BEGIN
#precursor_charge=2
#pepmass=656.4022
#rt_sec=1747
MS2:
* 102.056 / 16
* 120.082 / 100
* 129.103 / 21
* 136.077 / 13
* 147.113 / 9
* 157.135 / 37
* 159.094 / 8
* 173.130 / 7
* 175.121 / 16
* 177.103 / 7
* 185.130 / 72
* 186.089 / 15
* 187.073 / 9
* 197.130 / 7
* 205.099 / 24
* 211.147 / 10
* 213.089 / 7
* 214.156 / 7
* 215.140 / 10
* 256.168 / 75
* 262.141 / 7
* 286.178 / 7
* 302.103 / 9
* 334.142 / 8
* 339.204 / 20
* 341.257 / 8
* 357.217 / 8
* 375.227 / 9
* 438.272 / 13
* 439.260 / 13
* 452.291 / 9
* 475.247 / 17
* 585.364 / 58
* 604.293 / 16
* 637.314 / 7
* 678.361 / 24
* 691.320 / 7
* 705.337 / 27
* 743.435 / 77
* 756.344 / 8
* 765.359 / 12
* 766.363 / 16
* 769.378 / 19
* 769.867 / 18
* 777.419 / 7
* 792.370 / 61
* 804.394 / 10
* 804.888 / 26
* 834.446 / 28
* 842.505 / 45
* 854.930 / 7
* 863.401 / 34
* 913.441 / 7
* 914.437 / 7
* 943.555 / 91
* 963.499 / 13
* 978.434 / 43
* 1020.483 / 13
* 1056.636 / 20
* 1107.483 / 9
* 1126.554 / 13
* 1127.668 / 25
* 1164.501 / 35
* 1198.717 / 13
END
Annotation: [(129.103, "y1-H2O"), (147.113, "y1"), (157.135, "a2"), (185.130, "b2"), (256.168, "b3"), (262.141, "y2"), (286.178, "int. ALT"), (357.217, "y3-H2O"), (375.227, "y3"), (439.260, "int. PLID"), (452.291, "b5-H2O"), (585.364, "y5"), (743.435, "y7"), (842.505, "y8"), (943.555, "y9"), (1056.636, "y10"), (1127.668, "y11"), (1198.717, "y12")]
Proposed peptide: IAALTVSAPLIDK
Posterior probability: 99%
Could also be: none close
Elemental formula: C60H106N14O18 | Calculated monoisotopic mass: 1310.7810 Da | Share of listed intensity explained: 43% | Cleavages seen: 10 of 12 | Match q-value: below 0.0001 | Protein match: Outer membrane homotrimeric porin (C3Y92_13650, A0A4P6I2X6) | Residues: 162-174 | Precursor neutral mass: 1310.790 Da | Residues the ladder does not order: S7-A8, P9-L10

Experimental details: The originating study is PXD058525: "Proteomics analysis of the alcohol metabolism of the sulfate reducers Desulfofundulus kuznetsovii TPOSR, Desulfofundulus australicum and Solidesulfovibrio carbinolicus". Sample details: material: cells; genotype: wild type; treatment: electron donor: ethanol; dose: 20 mM; medium: sulfate basal medium with cobalt and vitamin B12; time: mid-exponential phase. Digestion protease: trypsin. MS instrument: Orbitrap Exploris 480 | fragmentation: HCD.